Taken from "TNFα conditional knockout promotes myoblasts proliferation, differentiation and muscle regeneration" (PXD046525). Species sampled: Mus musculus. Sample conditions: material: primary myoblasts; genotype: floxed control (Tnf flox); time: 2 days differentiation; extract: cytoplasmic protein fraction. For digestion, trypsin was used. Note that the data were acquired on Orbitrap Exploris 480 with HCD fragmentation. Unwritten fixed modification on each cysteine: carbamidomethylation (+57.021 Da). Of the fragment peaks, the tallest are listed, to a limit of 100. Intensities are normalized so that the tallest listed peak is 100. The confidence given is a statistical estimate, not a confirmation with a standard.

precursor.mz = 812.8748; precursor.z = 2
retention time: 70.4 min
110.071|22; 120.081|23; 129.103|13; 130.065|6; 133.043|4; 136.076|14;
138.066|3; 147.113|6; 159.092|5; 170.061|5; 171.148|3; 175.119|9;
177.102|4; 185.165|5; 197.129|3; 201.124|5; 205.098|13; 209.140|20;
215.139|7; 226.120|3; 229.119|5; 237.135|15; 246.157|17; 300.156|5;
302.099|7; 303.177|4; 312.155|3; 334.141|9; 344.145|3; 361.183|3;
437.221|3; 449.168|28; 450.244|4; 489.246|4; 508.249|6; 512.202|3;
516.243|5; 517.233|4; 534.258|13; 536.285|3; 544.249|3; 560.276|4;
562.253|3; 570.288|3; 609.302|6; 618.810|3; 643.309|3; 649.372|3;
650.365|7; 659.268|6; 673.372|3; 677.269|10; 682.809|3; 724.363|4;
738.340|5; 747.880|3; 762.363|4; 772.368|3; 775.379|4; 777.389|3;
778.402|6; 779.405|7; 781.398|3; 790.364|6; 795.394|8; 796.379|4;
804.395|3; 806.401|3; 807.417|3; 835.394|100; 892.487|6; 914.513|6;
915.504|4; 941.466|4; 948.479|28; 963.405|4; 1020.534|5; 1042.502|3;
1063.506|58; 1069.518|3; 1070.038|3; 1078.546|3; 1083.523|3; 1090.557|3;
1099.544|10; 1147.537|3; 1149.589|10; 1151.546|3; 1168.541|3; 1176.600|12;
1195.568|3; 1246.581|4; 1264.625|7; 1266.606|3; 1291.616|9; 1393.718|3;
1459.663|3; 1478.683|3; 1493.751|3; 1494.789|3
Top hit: FGEDIDLPETFDAR
Estimated probability: 90%
Modified residues: none | Elemental formula: C72H105N17O26 | Precursor error: -4.1 ppm | Explained intensity: 50% | Bonds covered: 12 of 13 | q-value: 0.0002 | From protein: Cathepsin B (Ctsb, P10605) | Neutral mass: 1623.735 Da
Fragment matches:
835.394 → y(7)
1063.506 → y(9)
948.479 → y(8)
449.168 → b(4)
120.081 → imm. F
246.157 → y(2)
205.098 → b(2)
534.258 → a(5)
1176.600 → y(10)
1291.616 → y(11)
334.141 → b(3)
175.119 → y(1)
302.099 → internal GED
790.364 → b(7)
659.268 → b(6)-H2O
609.302 → y(5)
508.249 → y(4)
229.119 → internal DI
738.340 → y(6)
201.124 → internal DI-CO
177.102 → a(2)
562.253 → b(5)
1459.663 → y(13)-H2O
361.183 → y(3)
344.145 → internal DID